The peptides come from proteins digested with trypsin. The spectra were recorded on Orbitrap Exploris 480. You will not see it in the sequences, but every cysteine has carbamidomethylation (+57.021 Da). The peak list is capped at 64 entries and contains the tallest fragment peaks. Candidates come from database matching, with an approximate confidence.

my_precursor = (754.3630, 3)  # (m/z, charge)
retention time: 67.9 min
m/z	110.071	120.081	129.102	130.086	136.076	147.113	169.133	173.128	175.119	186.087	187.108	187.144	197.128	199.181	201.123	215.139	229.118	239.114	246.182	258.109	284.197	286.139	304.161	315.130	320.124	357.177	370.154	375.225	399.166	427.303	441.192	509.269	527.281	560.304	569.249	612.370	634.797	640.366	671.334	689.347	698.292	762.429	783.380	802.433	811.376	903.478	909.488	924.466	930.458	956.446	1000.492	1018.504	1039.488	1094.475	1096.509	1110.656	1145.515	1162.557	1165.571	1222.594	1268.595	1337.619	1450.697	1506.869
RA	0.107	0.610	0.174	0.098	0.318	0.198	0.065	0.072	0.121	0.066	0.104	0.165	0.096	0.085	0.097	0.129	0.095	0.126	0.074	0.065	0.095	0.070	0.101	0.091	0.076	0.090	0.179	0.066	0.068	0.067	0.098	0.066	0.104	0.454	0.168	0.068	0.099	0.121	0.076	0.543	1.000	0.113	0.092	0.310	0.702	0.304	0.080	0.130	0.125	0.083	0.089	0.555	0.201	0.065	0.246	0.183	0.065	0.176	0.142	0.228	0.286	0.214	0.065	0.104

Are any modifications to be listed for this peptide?
Nope.

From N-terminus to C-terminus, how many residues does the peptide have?
A total of 20 residues.

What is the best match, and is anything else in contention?
THMAQEILDGFDTLEGQEVK
Conf.: 0.99

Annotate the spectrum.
{"imm H": 110.071, "imm F": 120.081, "y1-18": 129.102, "y1-17": 130.086, "y1": 147.113, "int(GQ)": 186.087, "int(TL-28)": 187.144, "int(TL-18)": 197.128, "int(LD-28)": 201.123, "int(TL)": 215.139, "int(LD)": 229.118, "b2": 239.114, "y2": 246.182, "int(QE)": 258.109, "int(LDG)": 286.139, "int(EGQ)": 315.130, "int(DGF)": 320.124, "int(QEV)": 357.177, "b3": 370.154, "y3": 375.225, "b4": 441.192, "y5": 560.304, "b5": 569.249, "y6-18": 671.334, "y6": 689.347, "b6": 698.292, "a7": 783.380, "y7": 802.433, "b7": 811.376, "y8": 903.478, "b8": 924.466, "y9-18": 1000.492, "y9": 1018.504, "b9": 1039.488, "b10": 1096.509, "y10": 1165.571, "y11": 1222.594, "y12": 1337.619, "y13": 1450.697}

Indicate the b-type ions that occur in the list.
b2, b3, b4, b5, b6, b7, b8, b9 and b10.

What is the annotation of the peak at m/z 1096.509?
The ion b10 gives the peak at m/z 1096.509; it corresponds to the first 10 residues (THMAQEILDG), charge 1+.

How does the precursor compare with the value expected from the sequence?
Calculation gives m/z 754.3633, hence an error of -0.4 ppm.

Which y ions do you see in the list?
y1, y2, y3, y5, y6, y7, y8, y9, y10, y11, y12 and y13.